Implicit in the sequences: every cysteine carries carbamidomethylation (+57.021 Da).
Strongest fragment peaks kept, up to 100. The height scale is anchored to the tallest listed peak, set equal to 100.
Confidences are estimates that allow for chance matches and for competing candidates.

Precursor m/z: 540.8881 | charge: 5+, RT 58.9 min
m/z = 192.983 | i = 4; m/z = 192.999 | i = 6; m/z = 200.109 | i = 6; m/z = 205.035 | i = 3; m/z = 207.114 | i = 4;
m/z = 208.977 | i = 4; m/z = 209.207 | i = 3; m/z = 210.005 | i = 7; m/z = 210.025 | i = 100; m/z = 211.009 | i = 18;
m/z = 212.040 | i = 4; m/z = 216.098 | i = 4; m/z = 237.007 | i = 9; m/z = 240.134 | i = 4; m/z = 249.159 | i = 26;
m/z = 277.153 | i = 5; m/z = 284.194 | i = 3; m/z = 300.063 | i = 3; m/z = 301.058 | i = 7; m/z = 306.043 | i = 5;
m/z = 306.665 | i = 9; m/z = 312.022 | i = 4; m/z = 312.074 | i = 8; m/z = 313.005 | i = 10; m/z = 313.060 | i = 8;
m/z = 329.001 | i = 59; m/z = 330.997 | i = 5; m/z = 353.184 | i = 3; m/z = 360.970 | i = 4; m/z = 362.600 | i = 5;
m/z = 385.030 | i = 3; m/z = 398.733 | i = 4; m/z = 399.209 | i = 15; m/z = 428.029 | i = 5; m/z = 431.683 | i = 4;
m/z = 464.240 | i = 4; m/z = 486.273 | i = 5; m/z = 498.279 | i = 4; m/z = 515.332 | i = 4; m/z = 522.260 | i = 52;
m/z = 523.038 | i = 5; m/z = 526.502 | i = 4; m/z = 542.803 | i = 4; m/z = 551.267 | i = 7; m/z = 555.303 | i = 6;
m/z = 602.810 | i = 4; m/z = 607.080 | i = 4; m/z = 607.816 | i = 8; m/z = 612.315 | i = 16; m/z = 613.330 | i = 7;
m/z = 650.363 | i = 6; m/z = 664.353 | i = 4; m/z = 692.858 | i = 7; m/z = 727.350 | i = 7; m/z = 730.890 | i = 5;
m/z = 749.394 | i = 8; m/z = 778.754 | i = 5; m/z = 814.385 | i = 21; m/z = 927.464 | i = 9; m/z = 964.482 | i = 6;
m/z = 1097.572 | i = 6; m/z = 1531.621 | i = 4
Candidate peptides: {"YISQSFEKGTVHLIGLLSDGGVHSR": "90%"}
Monoisotopic mass: 2699.4031 Da; Cleavages seen: 10 of 24; Measured neutral mass: 2699.404 Da; Order not shown by the fragments: Y1-I2, S3-V11, H12-I14, G15-L16, H23-R25
Peak assignments:
y3²⁺	200.109
a2	249.159
b2	277.153
y6²⁺	306.665
y3	399.209
y9²⁺	464.240
y4	498.279
y5	555.303
y6	612.315
y7	727.350
y14²⁺	730.890
y8	814.385
y9	927.464
y11	1097.572

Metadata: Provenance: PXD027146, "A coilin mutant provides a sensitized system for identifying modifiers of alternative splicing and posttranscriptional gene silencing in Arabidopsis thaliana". The sample was taken from Arabidopsis thaliana. Recorded for this sample: strain: Col-0; material: seedlings; time: 2 weeks old. Digestion protease: trypsin. Fragmentation was carried out by HCD, with Q Exactive as the instrument.